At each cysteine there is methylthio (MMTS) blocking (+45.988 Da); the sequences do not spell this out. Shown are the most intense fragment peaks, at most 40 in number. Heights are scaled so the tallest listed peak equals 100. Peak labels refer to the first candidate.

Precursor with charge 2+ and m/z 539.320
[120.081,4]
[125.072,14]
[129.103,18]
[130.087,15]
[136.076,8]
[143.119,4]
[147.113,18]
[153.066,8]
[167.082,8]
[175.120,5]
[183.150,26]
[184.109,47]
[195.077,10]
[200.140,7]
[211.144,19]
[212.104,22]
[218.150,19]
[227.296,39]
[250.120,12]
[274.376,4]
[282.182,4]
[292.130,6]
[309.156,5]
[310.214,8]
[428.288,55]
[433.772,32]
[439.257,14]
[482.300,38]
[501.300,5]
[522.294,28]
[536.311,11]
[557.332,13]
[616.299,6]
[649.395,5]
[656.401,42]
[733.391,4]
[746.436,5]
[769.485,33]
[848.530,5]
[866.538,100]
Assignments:
* 147.113 = y_1
* 218.150 = y_2
* 428.288 = y_4
* 557.332 = y_5
* 656.401 = y_6
* 769.485 = y_7
* 866.538 = y_8
* 433.772 = y_8²⁺
* 482.300 = y_9²⁺
* 212.104 = b_2
* 309.156 = b_3
* 129.103 = y_1-H2O
* 130.087 = y_1-NH3
* 200.140 = y_2-H2O
* 848.530 = y_8-H2O
* 195.077 = b_2-NH3
* 292.130 = b_3-NH3
* 184.109 = a_2
* 183.150 = internal PL-CO
* 211.144 = internal PL
* 282.182 = internal PIA
* 310.214 = internal PLV
* 439.257 = internal PLVE
* 536.311 = internal PPLVE
* 649.395 = internal PLVEPI
Likeliest peptide: NPPLVEPIAK (99%)
PTMs: none
Formula: C50H84N12O14
Calculated mass: 1076.6230 Da
Bond coverage: 8 of 9
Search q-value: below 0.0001
Order not fixed by the main ion series: P7-I8

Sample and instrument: Species of origin: Arabidopsis thaliana. Sample details: strain: Col-0; material: seedlings, 7-day-old; extract: streptavidin pull-down of biotinylated proteins, on-bead trypsin digest. The digest was prepared with trypsin. Fragmentation: HCD; instrument: Orbitrap Exploris 480.